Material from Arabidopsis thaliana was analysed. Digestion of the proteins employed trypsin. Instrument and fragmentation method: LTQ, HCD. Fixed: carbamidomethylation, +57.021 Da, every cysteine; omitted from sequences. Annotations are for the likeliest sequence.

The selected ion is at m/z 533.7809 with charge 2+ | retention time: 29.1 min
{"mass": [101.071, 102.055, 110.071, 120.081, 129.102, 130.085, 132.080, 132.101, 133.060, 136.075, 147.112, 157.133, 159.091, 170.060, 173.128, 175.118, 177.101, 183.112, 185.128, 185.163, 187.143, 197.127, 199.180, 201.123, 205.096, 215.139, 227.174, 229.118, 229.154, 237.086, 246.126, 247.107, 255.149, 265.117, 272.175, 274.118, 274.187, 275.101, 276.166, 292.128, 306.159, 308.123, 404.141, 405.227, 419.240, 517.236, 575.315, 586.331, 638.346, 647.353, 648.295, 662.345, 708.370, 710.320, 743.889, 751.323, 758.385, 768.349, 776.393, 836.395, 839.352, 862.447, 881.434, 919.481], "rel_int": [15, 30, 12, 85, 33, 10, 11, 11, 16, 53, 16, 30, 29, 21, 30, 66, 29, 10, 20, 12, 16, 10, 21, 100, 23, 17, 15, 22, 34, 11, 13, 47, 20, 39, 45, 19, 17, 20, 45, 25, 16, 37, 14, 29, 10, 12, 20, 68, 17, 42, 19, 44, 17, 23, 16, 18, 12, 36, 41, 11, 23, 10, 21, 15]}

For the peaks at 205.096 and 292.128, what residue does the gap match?
A difference of 87.032 is observed; it matches serine (S), residue mass 87.032.

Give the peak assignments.
- 175.118: y1
- 276.166: y2
- 575.315: y5
- 662.345: y6
- 919.481: y9
- 205.096: b2
- 292.128: b3
- 274.118: b3-H2O
- 177.101: a2
- 120.081: imm F

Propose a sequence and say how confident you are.
FGSLSALDTR (0.99)

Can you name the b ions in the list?
b2 and b3.